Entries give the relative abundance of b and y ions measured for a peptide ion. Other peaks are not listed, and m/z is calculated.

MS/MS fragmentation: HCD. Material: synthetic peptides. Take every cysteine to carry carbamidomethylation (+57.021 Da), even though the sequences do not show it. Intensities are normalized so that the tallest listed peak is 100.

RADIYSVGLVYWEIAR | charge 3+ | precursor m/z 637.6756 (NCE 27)
175.119 8 y1
246.156 8 y2
337.685 4 y5^2
343.172 1 b3
353.680 3 b6^2
359.240 12 y3
403.214 3 b7^2
419.216 14 y6^2
431.725 25 b8^2
456.257 4 b4
468.751 2 y7^2
488.283 28 y4
537.801 9 b10^2
619.320 12 b5
674.362 62 y5
706.352 17 b6
712.372 3 b12^2
805.420 13 b7
837.425 100 y6
862.442 64 b8
936.494 34 y7
975.526 53 b9
1049.578 5 y8
1074.594 27 b10
1106.599 13 y9
1237.658 8 b11

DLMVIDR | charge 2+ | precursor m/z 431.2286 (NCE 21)
175.119 5 y1
229.118 56 b2
290.146 5 y2
317.173 19 y5^2
360.159 22 b3
373.715 2 y6^2
403.230 45 y3
459.227 5 b4
502.298 66 y4
633.339 100 y5

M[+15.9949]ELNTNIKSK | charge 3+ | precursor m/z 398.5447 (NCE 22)
147.113 5 y1
234.145 17 y2
238.166 5 y4^2
277.085 17 b2
295.187 5 y5^2
345.711 19 y6^2
362.240 24 y3
390.169 12 b3
402.732 76 y7^2
459.274 100 y8^2
475.324 29 y4
504.212 10 b4
523.796 29 y9^2
589.367 14 y5
605.260 3 b5
690.414 10 y6
719.303 3 b6
804.457 7 y7

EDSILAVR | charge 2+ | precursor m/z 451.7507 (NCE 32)
175.119 29 y1
229.658 1 y4^2
245.077 7 b2
274.187 13 y2
332.109 5 b3
345.224 54 y3
458.309 100 y4
571.393 13 y5
658.425 28 y6
773.452 6 y7

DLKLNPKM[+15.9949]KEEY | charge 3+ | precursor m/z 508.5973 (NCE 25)
182.081 45 y1
229.118 20 b2
405.248 5 b7^2
470.726 30 y7^2
527.747 10 y8^2
542.813 10 b9^2
584.289 40 y9^2
607.334 15 b10^2
648.337 100 y10^2
671.855 25 b11^2
715.297 15 y5

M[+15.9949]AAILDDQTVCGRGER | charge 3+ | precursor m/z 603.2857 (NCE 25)
175.119 1 y1
219.080 43 b2
290.117 31 b3
403.201 12 b4
467.730 1 y8^2
516.285 3 b5
531.759 12 y9^2
589.273 15 y10^2
646.786 42 y11^2
703.328 100 y12^2
759.870 91 y13^2
795.389 93 y14^2
830.907 18 y15^2

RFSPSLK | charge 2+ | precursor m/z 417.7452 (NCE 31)
147.113 64 y1
244.634 3 b4^2
260.197 14 y2
288.150 2 b5^2
304.177 3 b2
347.229 3 y3
391.209 21 b3
444.282 6 y4
488.262 1 b4
531.314 4 y5
575.294 100 b5
678.382 3 y6
688.378 47 b6

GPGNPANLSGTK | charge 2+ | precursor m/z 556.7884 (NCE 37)
147.113 8 y1
155.081 46 b2
212.103 19 b3
248.160 6 y2
305.182 13 y3
326.146 27 b4
392.214 32 y4
394.219 19 y8^2
505.298 16 y5
528.278 3 y11^2
619.341 23 y6
690.378 21 y7
787.431 100 y8
901.474 6 y9
958.495 15 y10

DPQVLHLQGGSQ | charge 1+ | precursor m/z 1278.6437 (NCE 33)
147.076 5 y1
213.087 2 b2
234.108 1 y2
291.130 2 y3
341.146 30 b3
348.151 5 y4
440.214 77 b4
476.210 18 y5
553.298 71 b5
589.294 15 y6
690.357 99 b6
726.353 100 y7
803.441 64 b7
839.437 34 y8
931.500 33 b8
938.505 10 y9
988.521 8 b9
1045.542 8 b10
1066.564 3 y10
1132.575 6 b11
1163.617 59 y11

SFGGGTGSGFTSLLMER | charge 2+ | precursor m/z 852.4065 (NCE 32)
175.119 40 y1
235.108 27 b2
292.129 16 b3
304.162 31 y2
349.151 7 b4
406.172 16 b5
435.202 52 y3
507.220 5 b6
548.286 46 y4
564.241 3 b7
661.370 25 y5
735.356 3 y15^2
748.402 51 y6
849.450 81 y7
996.518 34 y8
1053.540 84 y9
1140.572 48 y10
1197.593 100 y11
1298.641 25 y12
1355.662 19 y13
1412.684 15 y14
1469.705 37 y15

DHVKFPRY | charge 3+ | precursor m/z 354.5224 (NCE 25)
182.081 3 y1
218.121 11 y3^2
240.632 2 b4^2
253.093 34 b2
291.655 10 y4^2
314.166 14 b5^2
338.182 3 y2
352.162 23 b3
355.703 5 y5^2
405.237 7 y6^2
435.235 100 y3
440.743 2 b7^2
473.767 3 y7^2
480.257 7 b4
582.303 19 y4
627.325 1 b5
710.398 2 y5

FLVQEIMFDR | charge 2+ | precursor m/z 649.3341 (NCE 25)
175.119 7 y1
261.160 100 b2
290.146 7 y2
360.228 19 b3
437.214 18 y3
469.724 9 y7^2
488.287 6 b4
519.258 29 y8^2
568.255 34 y4
575.800 3 y9^2
617.329 9 b5
681.339 34 y5
730.413 5 b6
810.381 53 y6
861.454 2 b7
938.440 79 y7
1037.508 68 y8
1150.593 5 y9